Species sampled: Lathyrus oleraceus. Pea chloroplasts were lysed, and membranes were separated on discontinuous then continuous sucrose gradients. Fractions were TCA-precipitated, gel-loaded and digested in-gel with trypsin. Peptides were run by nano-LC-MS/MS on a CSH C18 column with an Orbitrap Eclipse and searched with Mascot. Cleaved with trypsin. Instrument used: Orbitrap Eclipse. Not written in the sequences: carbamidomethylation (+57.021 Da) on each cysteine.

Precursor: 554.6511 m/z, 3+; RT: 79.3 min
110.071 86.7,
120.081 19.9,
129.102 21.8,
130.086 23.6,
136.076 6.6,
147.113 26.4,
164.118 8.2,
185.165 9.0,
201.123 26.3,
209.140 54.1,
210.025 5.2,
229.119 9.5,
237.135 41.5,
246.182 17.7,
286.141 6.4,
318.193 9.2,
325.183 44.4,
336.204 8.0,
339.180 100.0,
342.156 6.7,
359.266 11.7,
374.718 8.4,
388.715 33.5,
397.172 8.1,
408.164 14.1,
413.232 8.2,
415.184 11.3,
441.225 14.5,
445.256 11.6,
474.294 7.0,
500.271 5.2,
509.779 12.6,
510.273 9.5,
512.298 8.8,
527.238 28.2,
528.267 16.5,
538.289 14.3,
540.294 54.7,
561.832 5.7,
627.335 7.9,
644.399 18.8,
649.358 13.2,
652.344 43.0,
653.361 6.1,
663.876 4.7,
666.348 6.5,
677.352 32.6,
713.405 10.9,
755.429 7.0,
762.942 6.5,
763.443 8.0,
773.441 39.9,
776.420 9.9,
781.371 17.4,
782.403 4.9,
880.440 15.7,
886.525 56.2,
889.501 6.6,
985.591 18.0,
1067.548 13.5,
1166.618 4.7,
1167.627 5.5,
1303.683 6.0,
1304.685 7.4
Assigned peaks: {"b6^2+": 339.180, "imm. H": 110.071, "y8": 886.525, "b5": 540.294, "a2": 209.140, "b12^2+": 652.344, "b2": 237.135, "y7": 773.441, "b7^2+": 388.715, "b6": 677.352, "y1": 147.113, "int. LD-28": 201.123, "y1-17": 130.086, "y1-18": 129.102, "imm. F": 120.081, "y6": 644.399, "y9": 985.591, "y2": 246.182, "int. VFGH": 441.225, "b10^2+": 538.289, "a6": 649.358, "b9^2+": 509.779, "y3": 359.266, "b8^2+": 445.256, "int. EGLD": 415.184, "y13^2+": 713.405, "b7": 776.420, "int. LD": 229.119, "b3-18": 318.193, "a5": 512.298, "y14^2+ M+1": 763.443, "b3": 336.204, "b12 M+1": 1304.685, "y7-18": 755.429, "y4": 474.294, "int. FGH": 342.156, "b8": 889.501, "y14^2+": 762.942, "int. GLD": 286.141, "b12": 1303.683, "y10^2+": 561.832, "y12^2+": 663.876}
Best hit: HVVFGHVIEGLDIVK (99%)
Formula: C78H124N20O20
Calculated mass: 1660.9301 Da
Error: +0.8 ppm
Intensity explained: 79%
From protein: Peptidyl-prolyl cis-trans isomerase (KIW84_064279, A0A9D4WB51)
Protein positions: 203-217
Organism: Pisum sativum
Neutral mass: 1660.931 Da
Residues whose order the peaks leave open: F4-G5